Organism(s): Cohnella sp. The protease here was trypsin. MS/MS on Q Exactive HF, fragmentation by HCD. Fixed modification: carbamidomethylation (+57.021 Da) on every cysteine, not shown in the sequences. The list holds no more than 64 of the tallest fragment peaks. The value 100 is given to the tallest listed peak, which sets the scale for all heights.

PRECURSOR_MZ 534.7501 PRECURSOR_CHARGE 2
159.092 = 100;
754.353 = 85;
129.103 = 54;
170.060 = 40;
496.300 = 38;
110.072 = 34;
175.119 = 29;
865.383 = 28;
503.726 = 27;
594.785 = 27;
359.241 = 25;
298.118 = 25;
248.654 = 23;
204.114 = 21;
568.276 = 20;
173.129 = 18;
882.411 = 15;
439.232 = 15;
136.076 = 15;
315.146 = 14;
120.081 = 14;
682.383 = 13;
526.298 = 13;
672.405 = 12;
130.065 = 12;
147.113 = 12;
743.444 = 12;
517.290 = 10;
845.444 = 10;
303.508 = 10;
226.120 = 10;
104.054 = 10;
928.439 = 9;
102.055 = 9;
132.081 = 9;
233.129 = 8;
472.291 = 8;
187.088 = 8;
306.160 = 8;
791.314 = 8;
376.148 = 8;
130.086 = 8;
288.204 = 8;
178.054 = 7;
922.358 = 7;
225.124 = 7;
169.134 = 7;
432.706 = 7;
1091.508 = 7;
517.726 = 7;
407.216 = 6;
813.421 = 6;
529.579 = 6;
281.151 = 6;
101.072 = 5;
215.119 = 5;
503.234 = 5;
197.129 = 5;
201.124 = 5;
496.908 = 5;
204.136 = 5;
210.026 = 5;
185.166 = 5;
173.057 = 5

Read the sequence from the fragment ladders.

Taking the precursor at m/z 534.7501 with its charge of 2+, we get a neutral mass of 1067.486 Da.

Starting from water plus a proton (19.018), the y series reads from the C-terminus:
y1 175.119: +156.101 = R
y3 439.232: +264.113 = maybe T + Y; order not shown
y4 568.276: +129.044 = E
y5 754.353: +186.077 = W
y6 882.411: +128.058 = Q
From the end of the y ladder to the whole peptide (MH+): 186.08 = W

Sequence with mass gaps: WQWE[264.113]R.

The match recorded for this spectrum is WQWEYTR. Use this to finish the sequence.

The gap of 264.113 is YT, calculated 264.111.
Total: 1067.482 Da calculated, 1067.486 Da from the precursor.

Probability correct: 0.99
Assigned peaks:
ion	m/z
immonium Q	101.072
immonium E	102.055
immonium Y	136.076
immonium W	159.092
y1	175.119
b2-NH3	298.118
b2	315.146
y6-H2O(2+)	432.706
y3	439.232
y4	568.276
y5	754.353
y6-NH3	865.383
y6	882.411